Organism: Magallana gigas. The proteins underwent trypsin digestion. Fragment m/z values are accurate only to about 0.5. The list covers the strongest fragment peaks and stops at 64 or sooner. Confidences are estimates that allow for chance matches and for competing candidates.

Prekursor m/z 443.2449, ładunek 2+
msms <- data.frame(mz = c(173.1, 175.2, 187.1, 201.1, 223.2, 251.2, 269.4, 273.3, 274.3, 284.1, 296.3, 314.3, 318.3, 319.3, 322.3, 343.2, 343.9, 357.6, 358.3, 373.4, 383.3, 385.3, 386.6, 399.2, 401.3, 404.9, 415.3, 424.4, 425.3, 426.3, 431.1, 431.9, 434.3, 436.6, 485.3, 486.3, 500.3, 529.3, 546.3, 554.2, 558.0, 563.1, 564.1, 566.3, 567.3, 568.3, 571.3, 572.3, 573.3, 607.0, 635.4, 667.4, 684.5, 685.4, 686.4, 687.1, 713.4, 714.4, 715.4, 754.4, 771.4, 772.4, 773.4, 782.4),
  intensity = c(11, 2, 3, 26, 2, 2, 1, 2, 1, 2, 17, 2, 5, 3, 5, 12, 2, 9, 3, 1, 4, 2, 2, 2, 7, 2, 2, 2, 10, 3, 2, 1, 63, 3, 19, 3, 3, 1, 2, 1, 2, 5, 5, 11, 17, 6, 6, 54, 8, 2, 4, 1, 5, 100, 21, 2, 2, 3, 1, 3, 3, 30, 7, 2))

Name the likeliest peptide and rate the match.
ISLSYFR (99%)

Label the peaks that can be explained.
y5 (685.4) | p-H2O 2+ (434.3) | y4 (572.3) | y6 (772.4) | b2 (201.1) | y5 iso1 (686.4) | y3 (485.3) | b3-H2O (296.3) | y5 2+ (343.2) | a2 (173.1) | y4 iso1 (573.3) | b4 (401.3) | y6 iso1 (773.4) | y2 (322.3) | b4-H2O (383.3) | y6-H2O (754.4) | y3 iso1 (486.3) | b3 (314.3) | y1 (175.2)

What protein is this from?
Myosin-I heavy chain (A0A8W8N7M1), residues 912 to 918; it is shared, with other genes numbering 2.